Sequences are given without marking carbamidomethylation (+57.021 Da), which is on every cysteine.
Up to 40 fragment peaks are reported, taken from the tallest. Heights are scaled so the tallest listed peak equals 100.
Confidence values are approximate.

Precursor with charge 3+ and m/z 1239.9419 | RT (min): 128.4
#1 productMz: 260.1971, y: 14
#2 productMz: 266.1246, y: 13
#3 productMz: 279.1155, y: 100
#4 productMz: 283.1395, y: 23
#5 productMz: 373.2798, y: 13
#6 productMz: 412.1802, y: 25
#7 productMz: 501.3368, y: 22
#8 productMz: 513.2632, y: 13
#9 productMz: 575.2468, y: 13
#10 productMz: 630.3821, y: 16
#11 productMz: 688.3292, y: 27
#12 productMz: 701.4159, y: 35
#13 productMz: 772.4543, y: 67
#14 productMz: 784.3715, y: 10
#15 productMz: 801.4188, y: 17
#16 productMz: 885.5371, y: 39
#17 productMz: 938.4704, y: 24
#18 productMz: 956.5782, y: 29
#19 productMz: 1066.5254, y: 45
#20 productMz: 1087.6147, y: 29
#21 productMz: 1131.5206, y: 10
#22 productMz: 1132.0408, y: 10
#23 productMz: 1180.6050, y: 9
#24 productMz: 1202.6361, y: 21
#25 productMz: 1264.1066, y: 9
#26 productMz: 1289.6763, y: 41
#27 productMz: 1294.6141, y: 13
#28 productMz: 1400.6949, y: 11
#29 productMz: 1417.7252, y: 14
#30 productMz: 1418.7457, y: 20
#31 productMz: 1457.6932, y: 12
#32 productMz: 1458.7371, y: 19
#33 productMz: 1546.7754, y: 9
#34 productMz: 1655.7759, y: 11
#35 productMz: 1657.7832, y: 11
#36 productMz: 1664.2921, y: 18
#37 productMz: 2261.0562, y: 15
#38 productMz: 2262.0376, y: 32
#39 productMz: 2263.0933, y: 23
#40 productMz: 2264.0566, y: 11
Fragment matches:
| m/z | ion |
|---|---|
| 260.20 | y2 +LK |
| 373.28 | y3 +L |
| 501.34 | y4 +Q |
| 630.38 | y5 +E |
| 701.42 | y6 +A |
| 772.45 | y7 +A |
| 885.54 | y8 +I |
| 956.58 | y9 +A |
| 1087.61 | y10 +M |
| 1202.64 | y11 +D |
| 1289.68 | y12 +S |
| 1417.73 | y13 +Q |
| 2261.06 | y23 |
| 279.12 | b2 +FM |
| 1400.69 | y13-NH3 |
| 266.12 | int HQ |
| 283.14 | int PNA |
| 412.18 | int PNAE |
| 575.25 | int PNAEY |
| 688.33 | int PNAEYL |
Possible sequences:
1. FMLPNAEYLIHQPMGGTGGGTQQSDMAIAAEQLLK (confidence 90%)
Mods: none
Molecular formula: C162H257N43O51S3
Monoisotopic mass: 3716.8001 Da
Precursor mass error: +1.0 ppm
Backbone bonds with an ion: 14 of 34
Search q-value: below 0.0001
Source protein: ATP-dependent Clp protease proteolytic subunit (clpP, Q8DST7)
Location: 111-145

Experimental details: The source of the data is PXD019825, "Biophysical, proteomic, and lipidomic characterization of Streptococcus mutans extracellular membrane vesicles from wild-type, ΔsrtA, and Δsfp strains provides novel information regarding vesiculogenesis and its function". organism=Streptococcus mutans serotype C. Experimental condition: material: cytoplasmic membrane; medium: Terleckyj defined medium; genotype: sfp deletion. Peptides were generated by digestion with trypsin. These spectra were measured on Q Exactive HF.